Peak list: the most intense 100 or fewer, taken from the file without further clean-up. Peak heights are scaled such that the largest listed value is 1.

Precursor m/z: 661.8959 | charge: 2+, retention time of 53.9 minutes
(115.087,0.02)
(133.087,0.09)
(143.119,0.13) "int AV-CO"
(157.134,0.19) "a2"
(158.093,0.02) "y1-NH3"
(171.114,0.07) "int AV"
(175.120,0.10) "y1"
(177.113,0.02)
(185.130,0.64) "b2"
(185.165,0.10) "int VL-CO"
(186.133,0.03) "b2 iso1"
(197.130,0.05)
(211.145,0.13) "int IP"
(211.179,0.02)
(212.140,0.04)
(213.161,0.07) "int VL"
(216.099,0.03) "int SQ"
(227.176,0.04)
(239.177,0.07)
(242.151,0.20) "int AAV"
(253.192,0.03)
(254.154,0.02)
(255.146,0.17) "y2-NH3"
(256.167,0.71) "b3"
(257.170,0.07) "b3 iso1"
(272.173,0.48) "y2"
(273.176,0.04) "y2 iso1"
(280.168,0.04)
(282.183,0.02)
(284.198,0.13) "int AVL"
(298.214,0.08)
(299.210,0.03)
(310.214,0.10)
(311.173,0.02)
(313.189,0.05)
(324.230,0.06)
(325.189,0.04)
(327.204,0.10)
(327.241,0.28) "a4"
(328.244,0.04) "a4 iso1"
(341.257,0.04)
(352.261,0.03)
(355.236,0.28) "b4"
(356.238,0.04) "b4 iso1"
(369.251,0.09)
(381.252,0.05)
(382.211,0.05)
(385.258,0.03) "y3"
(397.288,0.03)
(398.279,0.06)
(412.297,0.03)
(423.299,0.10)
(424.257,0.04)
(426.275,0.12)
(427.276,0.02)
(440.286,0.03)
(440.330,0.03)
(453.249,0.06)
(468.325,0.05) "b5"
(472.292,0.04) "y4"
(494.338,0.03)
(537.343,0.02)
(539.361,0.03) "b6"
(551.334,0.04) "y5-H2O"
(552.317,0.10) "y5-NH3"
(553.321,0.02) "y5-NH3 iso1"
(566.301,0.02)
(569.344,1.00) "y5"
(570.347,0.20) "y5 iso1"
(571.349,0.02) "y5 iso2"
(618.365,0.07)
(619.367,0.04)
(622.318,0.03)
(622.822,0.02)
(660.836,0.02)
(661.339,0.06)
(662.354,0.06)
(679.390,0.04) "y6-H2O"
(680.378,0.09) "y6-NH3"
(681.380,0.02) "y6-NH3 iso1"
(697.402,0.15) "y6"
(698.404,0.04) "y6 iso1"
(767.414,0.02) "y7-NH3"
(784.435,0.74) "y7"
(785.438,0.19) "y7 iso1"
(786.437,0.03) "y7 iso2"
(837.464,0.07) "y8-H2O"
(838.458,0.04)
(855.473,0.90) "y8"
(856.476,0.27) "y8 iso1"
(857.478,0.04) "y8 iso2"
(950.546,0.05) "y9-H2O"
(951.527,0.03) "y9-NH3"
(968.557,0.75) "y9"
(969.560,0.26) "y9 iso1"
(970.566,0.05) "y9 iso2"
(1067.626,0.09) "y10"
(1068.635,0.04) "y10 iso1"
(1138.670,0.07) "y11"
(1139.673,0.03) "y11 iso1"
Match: LAAVLASQPSIPR - secure, 99%
Modified residues: none
Elemental formula: C59H103N17O17
Calculated monoisotopic mass: 1321.7718 Da
Matched intensity: 82%
Source protein: RalBP1-associated Eps domain-containing protein 1 (REPS1, Q96D71)
Location: 727-739
Observed mass: 1321.777 Da

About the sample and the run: The biological source of the sample is Homo sapiens. Fragmentation | HCD.